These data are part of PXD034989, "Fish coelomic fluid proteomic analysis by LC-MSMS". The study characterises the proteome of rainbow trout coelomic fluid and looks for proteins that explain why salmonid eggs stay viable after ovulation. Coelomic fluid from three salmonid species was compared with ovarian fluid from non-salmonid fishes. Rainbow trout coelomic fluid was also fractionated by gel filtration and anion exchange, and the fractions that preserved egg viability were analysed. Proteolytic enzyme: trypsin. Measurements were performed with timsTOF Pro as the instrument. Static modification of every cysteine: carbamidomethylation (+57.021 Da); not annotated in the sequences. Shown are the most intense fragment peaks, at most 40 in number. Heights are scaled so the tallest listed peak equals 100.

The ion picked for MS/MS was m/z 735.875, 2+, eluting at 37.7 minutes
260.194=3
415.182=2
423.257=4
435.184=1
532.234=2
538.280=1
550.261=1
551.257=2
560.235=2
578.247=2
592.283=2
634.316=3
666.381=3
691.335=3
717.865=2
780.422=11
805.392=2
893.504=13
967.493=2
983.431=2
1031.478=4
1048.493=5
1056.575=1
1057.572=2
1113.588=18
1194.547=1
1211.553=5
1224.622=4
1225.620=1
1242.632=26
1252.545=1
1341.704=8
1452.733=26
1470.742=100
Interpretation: EVEGYINKDYIK
Conf.: 99%
Chemical formula: C67H103N15O22
Calculated mass: 1469.7402 Da
Share of listed intensity explained: 83%
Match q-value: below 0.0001
From protein: Serpin family A member 4 (LOC116046957, A0A8C9YKM6)
Position in protein: 276-287
Annotation:
260.194=3 y2
415.182=2 b4
423.257=4 y3
435.184=1 unknown
532.234=2 unknown
538.280=1 y4
550.261=1 unknown
551.257=2 unknown
560.235=2 b5-H2O
578.247=2 b5
592.283=2 unknown
634.316=3 unknown
666.381=3 y5
691.335=3 b6
717.865=2 unknown
780.422=11 y6
805.392=2 unknown
893.504=13 y7
967.493=2 unknown
983.431=2 unknown
1031.478=4 b9-NH3
1048.493=5 b9
1056.575=1 y8
1057.572=2 y8 iso1
1113.588=18 y9
1194.547=1 unknown
1211.553=5 b10
1224.622=4 y10-H2O
1225.620=1 y10-NH3
1242.632=26 y10
1252.545=1 unknown
1341.704=8 y11
1452.733=26 unknown
1470.742=100 precursor